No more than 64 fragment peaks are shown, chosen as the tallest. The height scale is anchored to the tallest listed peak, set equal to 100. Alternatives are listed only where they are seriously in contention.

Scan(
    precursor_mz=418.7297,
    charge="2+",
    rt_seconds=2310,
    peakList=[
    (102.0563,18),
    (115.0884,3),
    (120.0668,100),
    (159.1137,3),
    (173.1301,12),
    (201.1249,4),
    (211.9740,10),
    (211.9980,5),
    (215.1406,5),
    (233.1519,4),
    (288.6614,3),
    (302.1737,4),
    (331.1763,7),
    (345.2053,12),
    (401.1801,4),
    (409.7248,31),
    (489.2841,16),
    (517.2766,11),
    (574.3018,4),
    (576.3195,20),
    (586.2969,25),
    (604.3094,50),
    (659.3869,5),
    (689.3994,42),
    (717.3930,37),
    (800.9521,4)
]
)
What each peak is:
120.07,y1
233.15,y2
331.18,b3
517.28,b5
604.31,b6
717.39,b7
102.06,y1-H2O
215.14,y2-H2O
302.17,y3-H2O
401.18,b4-NH3
586.30,b6-H2O
489.28,a5
576.32,a6
689.40,a7
409.72,p-H2O++
173.13,int(SL-CO)
201.12,int(SL)
Sequence: SSRSVSLT [99%]
Molecular formula: C33H61N11O14
Calculated mass: 835.4399 Da
Precursor error: +5.9 ppm
Intensity explained: 89%
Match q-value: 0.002
Peptide ends: one end was not made by the enzyme
Order not shown by the fragments: S1-R3, S4-V5

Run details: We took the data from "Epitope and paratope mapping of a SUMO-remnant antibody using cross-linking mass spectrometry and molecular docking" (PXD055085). Source organism: Oryctolagus sp. 'Rabbit_OD'. The study characterises a rabbit SUMO-remnant antibody that enriches peptides carrying the NQTGG remnant. It uses de novo sequencing of the antibody after digestion with different proteases, and cross-linking of the antibody with NQTGG-containing peptides, to map the paratope and key residues in the complementarity-determining regions. Proteins were cut into peptides with chymotrypsin.